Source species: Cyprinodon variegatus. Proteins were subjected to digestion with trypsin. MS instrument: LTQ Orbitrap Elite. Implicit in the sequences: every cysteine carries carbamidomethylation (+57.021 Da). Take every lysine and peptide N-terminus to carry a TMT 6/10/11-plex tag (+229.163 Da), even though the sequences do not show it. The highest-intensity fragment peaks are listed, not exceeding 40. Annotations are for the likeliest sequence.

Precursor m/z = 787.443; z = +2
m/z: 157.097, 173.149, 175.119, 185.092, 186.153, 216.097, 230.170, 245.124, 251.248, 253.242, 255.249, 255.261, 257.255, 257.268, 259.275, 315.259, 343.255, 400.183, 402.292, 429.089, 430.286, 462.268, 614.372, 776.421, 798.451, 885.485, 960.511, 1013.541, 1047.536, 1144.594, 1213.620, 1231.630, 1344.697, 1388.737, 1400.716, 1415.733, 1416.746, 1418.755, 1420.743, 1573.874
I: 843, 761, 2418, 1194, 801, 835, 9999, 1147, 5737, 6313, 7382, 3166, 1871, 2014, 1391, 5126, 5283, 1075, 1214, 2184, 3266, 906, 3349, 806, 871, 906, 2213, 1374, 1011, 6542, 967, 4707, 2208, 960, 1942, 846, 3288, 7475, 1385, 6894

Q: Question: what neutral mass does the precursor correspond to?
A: 1572.871 Da. Working: subtract the proton mass 1.00728 from the m/z, then multiply by 2.

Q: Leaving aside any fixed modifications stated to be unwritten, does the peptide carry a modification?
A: Negative.

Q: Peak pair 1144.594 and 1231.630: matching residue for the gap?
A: A gap of 87.036 fits serine (S), residue mass 87.032.

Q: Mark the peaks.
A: 175.119 -> y1, 230.170 -> cleaved tag, 245.124 -> y2-NH3, 315.259 -> a1, 343.255 -> b1, 400.183 -> internal PSSQ, 402.292 -> a2, 430.286 -> b2, 462.268 -> y4, 614.372 -> b4, 776.421 -> y7, 798.451 -> b6, 885.485 -> b7, 960.511 -> y9, 1013.541 -> b8, 1047.536 -> y10, 1144.594 -> y11, 1213.620 -> y12-H2O, 1231.630 -> y12, 1573.874 -> parent

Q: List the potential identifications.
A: LSPSPSSQVTVSR
Certainty: 99%